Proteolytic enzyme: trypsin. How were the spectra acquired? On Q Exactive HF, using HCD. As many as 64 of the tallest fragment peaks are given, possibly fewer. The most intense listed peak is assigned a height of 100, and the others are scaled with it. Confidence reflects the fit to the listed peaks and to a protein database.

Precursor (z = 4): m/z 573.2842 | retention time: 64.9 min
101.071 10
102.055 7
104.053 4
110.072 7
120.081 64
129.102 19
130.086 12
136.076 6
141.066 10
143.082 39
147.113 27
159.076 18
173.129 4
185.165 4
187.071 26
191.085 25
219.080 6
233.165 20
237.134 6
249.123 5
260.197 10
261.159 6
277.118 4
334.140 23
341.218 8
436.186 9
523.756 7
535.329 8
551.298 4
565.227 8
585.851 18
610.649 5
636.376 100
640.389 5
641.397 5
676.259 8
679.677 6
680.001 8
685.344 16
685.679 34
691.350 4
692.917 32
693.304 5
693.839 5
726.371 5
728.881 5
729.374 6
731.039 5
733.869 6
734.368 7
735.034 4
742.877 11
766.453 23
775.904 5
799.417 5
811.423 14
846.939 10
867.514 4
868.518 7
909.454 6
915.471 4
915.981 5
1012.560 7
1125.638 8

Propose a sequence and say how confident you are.
SMQNHAAVFRVGSVLQEGCEK, 99%

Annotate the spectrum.
imm F = 120.081, y1 = 147.113, a2 = 191.085, y1-H2O = 129.102, y15^2 = 811.423, y1-NH3 = 130.086, b14^2 = 742.877, y16^2 = 846.939, imm Q = 101.071, y4 = 436.186, y6-NH3 = 676.259, y5 = 565.227, int VLQ = 341.218, imm H = 110.072, imm E = 102.055, b14-NH3^2 = 734.368, b14-H2O^2 = 733.869, b2 = 219.080, y14^2 = 775.904, b15^2 = 799.417, y17^2 iso1 = 915.981, y17^3 = 610.649, y13^2 = 726.371, y17^2 = 915.471, y20^3 = 735.034, y19^3 = 691.350, imm M = 104.053

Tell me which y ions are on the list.
y1, y4, y5, y13, y14, y15, y16, y17, y19 and y20.